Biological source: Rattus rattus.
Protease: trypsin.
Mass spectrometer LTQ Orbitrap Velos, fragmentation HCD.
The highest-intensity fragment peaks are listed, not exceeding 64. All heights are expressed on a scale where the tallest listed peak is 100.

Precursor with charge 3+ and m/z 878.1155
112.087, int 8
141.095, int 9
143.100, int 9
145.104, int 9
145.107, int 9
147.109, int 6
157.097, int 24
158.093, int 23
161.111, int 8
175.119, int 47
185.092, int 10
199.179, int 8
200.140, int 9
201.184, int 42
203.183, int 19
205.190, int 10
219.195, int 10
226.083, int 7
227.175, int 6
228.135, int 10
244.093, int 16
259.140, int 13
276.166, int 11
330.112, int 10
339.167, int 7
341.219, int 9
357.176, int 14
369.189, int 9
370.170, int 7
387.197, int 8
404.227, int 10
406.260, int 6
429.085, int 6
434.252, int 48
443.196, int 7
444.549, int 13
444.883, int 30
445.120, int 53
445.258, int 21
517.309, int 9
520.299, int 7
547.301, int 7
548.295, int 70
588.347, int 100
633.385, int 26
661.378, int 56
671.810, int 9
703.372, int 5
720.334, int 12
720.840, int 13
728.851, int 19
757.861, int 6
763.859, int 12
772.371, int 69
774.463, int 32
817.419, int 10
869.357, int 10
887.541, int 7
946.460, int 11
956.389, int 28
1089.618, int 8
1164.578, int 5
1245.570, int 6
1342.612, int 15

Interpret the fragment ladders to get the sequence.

The precursor ion at m/z 878.1155 carries charge 3+, so its neutral mass is 2631.325 Da.

y-ion series, C-terminus onward, starting at 19.018 (water plus a proton):
y1 175.119: +156.101 = R
y2 276.166: +101.047 = T
y3 404.227: +128.061 = Q
y4 517.309: +113.082 = L/I
y5 588.347: +71.038 = A
y6 703.372: +115.025 = D
y7 817.419: +114.047 = N
y8 946.460: +129.041 = E
Gap from the last y ion to MH+: 1685.87 = a stretch that the mass alone does not identify

Reading from the N-terminal end, the b series starts at a proton (1.007):
b1 434.252: +433.245 = E with the terminal +304.21
b2 548.295: +114.043 = N
b3 661.378: +113.083 = L/I
b4 774.463: +113.085 = L/I
b5 887.541: +113.078 = L/I
b7 1089.618: +202.077 = a mass that would fit A + M, or D + S, or T + T

Across the two ladders, b 1089.618 to the complement of y 946.460: 597.26 = a stretch that the mass alone does not identify

These singly charged ions give only part of the sequence: [+304.2054]-ENLLL[202.077][597.26]ENDALQTR. Read L as L or I.

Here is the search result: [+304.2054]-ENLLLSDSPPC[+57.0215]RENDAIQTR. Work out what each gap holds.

SD accounts for the 202.077 gap (calc. 202.059).
SPPC[+57.0215]R accounts for the 597.26 gap (calc. 597.269).
The peptide's calculated mass is 2631.323 Da.

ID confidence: 0.99
Peak labels:
mz,ion
175.119,y1 +R
276.166,y2 +T
404.227,y3 +Q
517.309,y4 +I
588.347,y5 +A
703.372,y6 +D
817.419,y7 +N
946.460,y8 +E
728.851,y12 2+
772.371,y13 2+ +S
434.252,b1 +[+304.2054]-E
548.295,b2 +N
661.378,b3 +L
774.463,b4 +L
887.541,b5 +L
1089.618,b7 +SD
158.093,y1-NH3
259.140,y2-NH3
387.197,y3-NH3
1245.570,y10-NH3
1342.612,y11-NH3
671.810,y11-NH3 2+
720.334,y12-NH3 2+
763.859,y13-NH3 2+
406.260,a1
520.299,a2
633.385,a3
157.097,SP-CO internal
185.092,SP internal
199.179,LL-CO internal
200.140,NL-CO internal
226.083,EN-H2O internal
227.175,LL internal
228.135,NL internal
244.093,EN internal
341.219,NLL internal
112.087,imm R-NH3
720.840,y12-NH3 2+ isotope